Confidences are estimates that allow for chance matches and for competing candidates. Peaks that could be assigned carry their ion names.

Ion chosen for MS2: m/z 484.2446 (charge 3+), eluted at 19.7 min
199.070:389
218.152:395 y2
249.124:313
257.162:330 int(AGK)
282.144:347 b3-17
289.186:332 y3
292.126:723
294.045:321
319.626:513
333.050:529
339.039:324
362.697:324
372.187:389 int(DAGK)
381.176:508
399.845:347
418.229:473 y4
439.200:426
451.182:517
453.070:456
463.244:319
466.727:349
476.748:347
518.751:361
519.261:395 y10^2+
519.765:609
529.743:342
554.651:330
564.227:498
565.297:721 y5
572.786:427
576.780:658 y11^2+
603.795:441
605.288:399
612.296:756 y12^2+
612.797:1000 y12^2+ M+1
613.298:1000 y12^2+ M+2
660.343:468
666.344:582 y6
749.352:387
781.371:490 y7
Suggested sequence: NIADAGKDTFEAAK
Confidence in the match: 99%
Alternatives: nothing close
Bond coverage: 9 of 13 | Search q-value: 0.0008 | Protein match: Embryonic protein DC-8-like (LOC101509550, A0A1S2YPX2) | Residues: 391-404 | Precursor neutral mass: 1449.712 Da | Specificity: one end was not made by the enzyme | Stretches of unproven order: N1-I2, A5-K7, A13-K14

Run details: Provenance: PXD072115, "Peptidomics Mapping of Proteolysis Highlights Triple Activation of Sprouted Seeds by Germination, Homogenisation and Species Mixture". The study examines how germination, homogenisation of sprouts and co-incubation of homogenates from different species enhance proteolysis of seed proteins. Peptides released from chickpea, lentil, mung bean and broccoli were profiled in soaked seeds, sprouted seeds, and homogenised sprouts incubated alone or mixed with other species. Spectra were acquired on timsTOF Pro.